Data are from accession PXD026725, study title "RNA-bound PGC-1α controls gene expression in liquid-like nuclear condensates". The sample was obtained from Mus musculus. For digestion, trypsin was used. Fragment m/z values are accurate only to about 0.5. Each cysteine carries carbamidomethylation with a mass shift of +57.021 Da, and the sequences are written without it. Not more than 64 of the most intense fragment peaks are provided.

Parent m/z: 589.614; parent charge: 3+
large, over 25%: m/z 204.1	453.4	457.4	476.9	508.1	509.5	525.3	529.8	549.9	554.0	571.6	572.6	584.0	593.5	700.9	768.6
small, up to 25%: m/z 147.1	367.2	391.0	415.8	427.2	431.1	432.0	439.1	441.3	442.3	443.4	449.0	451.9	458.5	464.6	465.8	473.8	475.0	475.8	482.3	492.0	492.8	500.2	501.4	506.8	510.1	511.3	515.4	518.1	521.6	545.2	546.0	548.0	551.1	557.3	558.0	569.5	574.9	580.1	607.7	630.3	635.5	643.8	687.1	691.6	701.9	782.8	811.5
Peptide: NRGNRGSGGGQGSTNYGK
How sure: firm, 99%
Modified residues: none
Calculated mass: 1765.8204 Da
Explained intensity: 24%
Bond coverage: 9 of 17
Protein match: Heterogeneous nuclear ribonucleoprotein A/B (Hnrnpab, Q99020)
Taxon: Mus musculus
Order not shown by the fragments: N1-N4, R5-G10
Peak labels: 147.1 [y1], 204.1 [y2], 367.2 [y3], 442.3 [b4], 457.4 [b10++], 521.6 [b11++], 549.9 [b12++], 584.0 [p-H2O+++], 593.5 [b13++], 643.8 [b14++], 700.9 [b15++]